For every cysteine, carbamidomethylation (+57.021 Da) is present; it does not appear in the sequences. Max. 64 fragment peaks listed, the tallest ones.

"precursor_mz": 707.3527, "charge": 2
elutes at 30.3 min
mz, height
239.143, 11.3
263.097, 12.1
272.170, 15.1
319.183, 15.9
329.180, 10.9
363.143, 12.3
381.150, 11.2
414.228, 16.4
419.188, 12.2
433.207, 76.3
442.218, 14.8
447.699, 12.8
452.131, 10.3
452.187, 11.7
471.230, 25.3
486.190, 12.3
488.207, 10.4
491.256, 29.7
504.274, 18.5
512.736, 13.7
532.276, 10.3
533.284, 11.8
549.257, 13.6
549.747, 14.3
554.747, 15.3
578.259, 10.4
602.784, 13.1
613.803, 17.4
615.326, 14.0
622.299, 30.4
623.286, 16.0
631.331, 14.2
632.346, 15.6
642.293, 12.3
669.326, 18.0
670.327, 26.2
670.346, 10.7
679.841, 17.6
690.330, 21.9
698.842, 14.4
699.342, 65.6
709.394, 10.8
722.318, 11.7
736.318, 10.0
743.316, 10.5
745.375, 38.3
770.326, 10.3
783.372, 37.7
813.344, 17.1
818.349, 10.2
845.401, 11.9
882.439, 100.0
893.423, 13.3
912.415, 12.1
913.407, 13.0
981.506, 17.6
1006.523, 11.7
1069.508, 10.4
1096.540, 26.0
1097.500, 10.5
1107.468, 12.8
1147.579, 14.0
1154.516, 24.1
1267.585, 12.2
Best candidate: GLFDVHNEANGIK
Match confidence: very high, 99%
PTMs: none | Chemical formula: C62H96N18O20 | Share of listed intensity explained: 49% | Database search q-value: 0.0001 | Termini: one end was not made by the enzyme | Residues whose order the peaks leave open: G1-L2, A9-N10
Peak identities: y8 = 882.44; b4 = 433.21; y7 = 745.38; b7 = 783.37; y11 2+ = 622.30; y9 2+ = 491.26; y12-NH3 2+ = 670.33; y10 = 1096.54; b11 = 1154.52; b6 = 669.33; y9 = 981.51; y11-NH3 2+ = 613.80; y4-NH3 = 414.23; parent-NH3 2+ = 698.84; y6 = 631.33; b10 2+ = 549.26; b8-H2O 2+ = 447.70; b12 = 1267.59; b8 = 912.42; internal HNEA = 452.19; internal HNE = 381.15; b10 = 1097.50; b5 = 532.28

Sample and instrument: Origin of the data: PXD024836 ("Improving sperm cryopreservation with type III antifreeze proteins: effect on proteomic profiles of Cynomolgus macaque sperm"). The sample: organism: Macaca fascicularis; material: sperm. Enzyme: trypsin. What were the spectra measured on? timsTOF Pro.